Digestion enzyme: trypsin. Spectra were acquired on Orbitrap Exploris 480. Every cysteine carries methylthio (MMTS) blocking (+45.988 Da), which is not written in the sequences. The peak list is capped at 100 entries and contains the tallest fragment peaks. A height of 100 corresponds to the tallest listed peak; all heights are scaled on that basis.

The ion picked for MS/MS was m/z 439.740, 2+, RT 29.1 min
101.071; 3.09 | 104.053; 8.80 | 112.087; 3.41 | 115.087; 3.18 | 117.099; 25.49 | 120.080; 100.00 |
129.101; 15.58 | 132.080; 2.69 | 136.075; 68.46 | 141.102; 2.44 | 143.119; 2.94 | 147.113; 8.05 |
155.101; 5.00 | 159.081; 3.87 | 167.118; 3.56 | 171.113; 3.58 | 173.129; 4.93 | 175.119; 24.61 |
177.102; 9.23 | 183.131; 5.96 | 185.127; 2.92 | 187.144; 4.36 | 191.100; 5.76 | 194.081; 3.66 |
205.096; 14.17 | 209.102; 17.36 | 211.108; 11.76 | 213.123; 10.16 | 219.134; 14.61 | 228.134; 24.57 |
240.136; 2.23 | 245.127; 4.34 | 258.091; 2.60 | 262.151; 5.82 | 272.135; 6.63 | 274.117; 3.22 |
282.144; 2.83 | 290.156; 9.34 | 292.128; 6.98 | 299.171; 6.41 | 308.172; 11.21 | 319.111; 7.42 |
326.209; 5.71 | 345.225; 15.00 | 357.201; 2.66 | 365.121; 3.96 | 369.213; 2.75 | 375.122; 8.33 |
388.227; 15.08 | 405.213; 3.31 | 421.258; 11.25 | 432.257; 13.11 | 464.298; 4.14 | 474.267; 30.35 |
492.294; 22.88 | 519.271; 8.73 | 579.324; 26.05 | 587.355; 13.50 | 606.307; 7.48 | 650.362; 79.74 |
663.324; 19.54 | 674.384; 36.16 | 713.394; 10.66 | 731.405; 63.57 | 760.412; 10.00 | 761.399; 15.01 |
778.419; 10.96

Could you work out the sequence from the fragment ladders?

Precursor m/z 439.740 at 2+ works out to 877.465 Da neutral mass.

y series, read from the C-terminus, starting from water plus a proton (19.018):
y1 175.119: +156.101 = R
y3 345.225: +170.106 = maybe A + V, or G + L/I; order not shown
y4 474.267: +129.042 = E
y5 587.355: +113.088 = L/I
y6 674.384: +87.029 = S
y7 731.405: +57.021 = G
Last y -> MH+ (whole peptide): 147.07 = F

b fragments, read from the N-terminus, starting with one proton (1.007):
b2 205.096: +204.089 = maybe F + G; order not shown
b3 292.128: +87.032 = S
b4 405.213: +113.085 = L/I

From these steps alone: FGSLE[gap 170.106]R. L = Leu or Ile.

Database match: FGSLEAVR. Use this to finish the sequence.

170.106 Da is AV, whose residues add up to 170.106.
Peptide mass: 877.466 Da (calculated).

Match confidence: 0.99
Peak assignments: 175.119 = y1; 345.225 = y3; 474.267 = y4; 587.355 = y5; 674.384 = y6; 731.405 = y7; 205.096 = b2; 292.128 = b3; 405.213 = b4; 713.394 = y7-H2O; 357.201 = y7-H2O 2+; 274.117 = b3-H2O; 177.102 = a2; 112.087 = Imm-R-NH3; 120.080 = Imm-F